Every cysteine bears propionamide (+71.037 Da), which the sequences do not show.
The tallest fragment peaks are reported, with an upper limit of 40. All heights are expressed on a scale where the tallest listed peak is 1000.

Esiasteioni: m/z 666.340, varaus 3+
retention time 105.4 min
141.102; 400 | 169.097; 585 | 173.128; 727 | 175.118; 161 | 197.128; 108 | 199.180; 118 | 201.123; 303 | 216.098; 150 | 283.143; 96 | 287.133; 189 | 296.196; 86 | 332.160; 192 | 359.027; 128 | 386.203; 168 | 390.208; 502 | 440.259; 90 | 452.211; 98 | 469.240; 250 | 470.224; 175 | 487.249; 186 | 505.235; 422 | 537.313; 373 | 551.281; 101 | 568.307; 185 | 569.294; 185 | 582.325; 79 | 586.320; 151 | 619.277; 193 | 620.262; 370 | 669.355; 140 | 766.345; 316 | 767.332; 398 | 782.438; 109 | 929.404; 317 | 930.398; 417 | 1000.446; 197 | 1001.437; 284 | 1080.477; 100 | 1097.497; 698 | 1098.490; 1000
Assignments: 175.118 y1, 390.208 y3, 505.235 y4, 620.262 y5, 767.332 y6, 930.398 y7, 1001.437 y8, 1098.490 y9, 201.123 b2, 487.249 b5, 586.320 b6, 1080.477 y9-H2O, 469.240 b5-H2O, 470.224 b5-NH3, 568.307 b6-H2O, 569.294 b6-NH3, 782.438 b8-H2O, 173.128 a2, 141.102 int. PA-CO, 169.097 int. PA, 197.128 int. VP, 216.098 int. TN, 287.133 int. TNA, 332.160 int. PAY, 386.203 int. VTNA
Possible identities:
1) TVTNAVITVPAYFN[+0.9840]DSQR [low, 50%]
2) TVTNAVITVPAYFNDSQR as its M+1 isotope [low, 45%]
Precursor neutral mass: 1995.998 Da

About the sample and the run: Taxon: Acyrthosiphon pisum. Hemolymph from 150 adults pooled, centrifuged; supernatant separated by 2D electrophoresis, silver stained; spots excised, reduced, alkylated, trypsin digested; nanoLC C18 (PepMap) Q Exactive, Top10 HCD data-dependent acquisition. Sample details: strain: LL01; material: hemolymph; extract: hemolymph supernatant, 2D gel spot, trypsin digest; fraction: 2D gel spot 7. Digestion protease: trypsin. Data were collected on Q Exactive.